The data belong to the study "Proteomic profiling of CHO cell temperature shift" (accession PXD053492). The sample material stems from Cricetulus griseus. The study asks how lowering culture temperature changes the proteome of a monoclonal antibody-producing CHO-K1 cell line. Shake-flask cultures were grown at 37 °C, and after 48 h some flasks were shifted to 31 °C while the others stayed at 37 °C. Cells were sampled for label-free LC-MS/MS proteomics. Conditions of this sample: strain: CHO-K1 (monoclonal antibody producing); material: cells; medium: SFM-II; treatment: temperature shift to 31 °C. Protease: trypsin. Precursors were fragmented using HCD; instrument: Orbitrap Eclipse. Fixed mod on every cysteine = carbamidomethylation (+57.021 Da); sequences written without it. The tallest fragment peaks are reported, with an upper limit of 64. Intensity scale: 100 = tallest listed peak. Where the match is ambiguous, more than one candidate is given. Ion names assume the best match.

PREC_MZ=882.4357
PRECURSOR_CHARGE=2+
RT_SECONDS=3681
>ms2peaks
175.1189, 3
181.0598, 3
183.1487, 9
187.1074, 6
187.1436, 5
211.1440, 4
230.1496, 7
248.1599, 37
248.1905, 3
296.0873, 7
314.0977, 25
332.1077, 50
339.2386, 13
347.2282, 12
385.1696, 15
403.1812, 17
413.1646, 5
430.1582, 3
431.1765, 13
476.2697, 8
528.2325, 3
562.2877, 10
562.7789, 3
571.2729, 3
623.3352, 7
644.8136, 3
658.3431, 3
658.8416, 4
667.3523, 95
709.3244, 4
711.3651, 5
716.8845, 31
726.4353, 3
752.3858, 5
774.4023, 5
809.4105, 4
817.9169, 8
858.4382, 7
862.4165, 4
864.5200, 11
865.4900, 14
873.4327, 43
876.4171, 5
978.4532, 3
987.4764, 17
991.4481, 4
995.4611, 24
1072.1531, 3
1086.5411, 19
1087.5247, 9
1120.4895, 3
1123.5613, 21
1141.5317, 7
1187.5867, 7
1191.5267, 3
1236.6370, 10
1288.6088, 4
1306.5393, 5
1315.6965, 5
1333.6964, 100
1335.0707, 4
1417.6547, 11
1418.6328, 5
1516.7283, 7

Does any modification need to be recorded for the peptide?
Modifications to report: none.

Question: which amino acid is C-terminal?
That is lysine (K).

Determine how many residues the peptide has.
15 residues.

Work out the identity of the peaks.
248.1599 (y2), 347.2282 (y3), 476.2697 (y4), 623.3352 (y5), 752.3858 (y6), 995.4611 (y8), 1123.5613 (y9), 562.2877 (y9^2), 1236.6370 (y10), 1333.6964 (y11), 667.3523 (y11^2), 716.8845 (y12^2), 774.4023 (y13^2), 817.9169 (y14^2), 332.1077 (b3), 431.1765 (b4), 528.2325 (b5), 1141.5317 (b10), 571.2729 (b10^2), 1288.6088 (b11), 644.8136 (b11^2), 1417.6547 (b12), 709.3244 (b12^2), 1516.7283 (b13), 230.1496 (y2-18), 978.4532 (y8-17), 1315.6965 (y11-18), 658.3431 (y11-18^2), 658.8416 (y11-17^2), 809.4105 (y14-17^2), 314.0977 (b3-18), 413.1646 (b4-18), 403.1812 (a4), 873.4327 (p-18^2), 183.1487 (int PL-28), 211.1440 (int PL), 339.2386 (int PLK), 711.3651 (int PLKNEE)

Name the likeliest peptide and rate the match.
* ESDVPLKNEEFEVTK: 0.99